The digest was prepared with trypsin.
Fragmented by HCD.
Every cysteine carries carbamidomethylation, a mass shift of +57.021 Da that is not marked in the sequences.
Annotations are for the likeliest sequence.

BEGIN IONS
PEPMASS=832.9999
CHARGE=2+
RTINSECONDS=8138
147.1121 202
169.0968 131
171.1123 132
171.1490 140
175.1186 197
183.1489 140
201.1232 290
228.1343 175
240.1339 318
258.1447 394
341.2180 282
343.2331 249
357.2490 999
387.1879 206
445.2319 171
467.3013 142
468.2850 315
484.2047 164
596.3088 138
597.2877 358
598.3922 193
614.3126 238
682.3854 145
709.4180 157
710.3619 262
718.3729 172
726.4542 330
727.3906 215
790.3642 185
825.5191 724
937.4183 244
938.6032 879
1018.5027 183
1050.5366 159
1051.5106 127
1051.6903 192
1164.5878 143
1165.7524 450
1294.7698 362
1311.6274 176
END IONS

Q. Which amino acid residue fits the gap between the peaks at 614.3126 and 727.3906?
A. The interval measures 113.0780 and matches leucine or isoleucine (L/I), residue mass 113.0841.

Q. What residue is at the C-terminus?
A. That is lysine (K).

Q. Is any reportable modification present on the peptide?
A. Modifications to report: none.

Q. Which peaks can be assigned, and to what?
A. y1 +K (147.1121), y3 +PL (357.2490), y5 +LQ (598.3922), y6 +Q (726.4542), y7 +V (825.5191), y8 +L (938.6032), y9 +L (1051.6903), y11 +EN (1294.7698), b2 +IS (201.1232), b3 +G (258.1447), b6 +LEN (614.3126), b7 +L (727.3906), y4-17 (468.2850), y6-17 (709.4180), b3-18 (240.1339), b6-18 (596.3088), b6-17 (597.2877), internal GL (171.1123), internal NL (228.1343), internal NLL (341.2180), internal SGLE (387.1879)

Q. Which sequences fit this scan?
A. ISGLENLLVQLQPLK 99%

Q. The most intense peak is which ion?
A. What appears at m/z 357.2490 is y3, namely the last 3 residues (PLK), charge 1+.

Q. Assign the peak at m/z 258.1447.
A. m/z 258.1447: b3, the first 3 residues (ISG), charge 1+.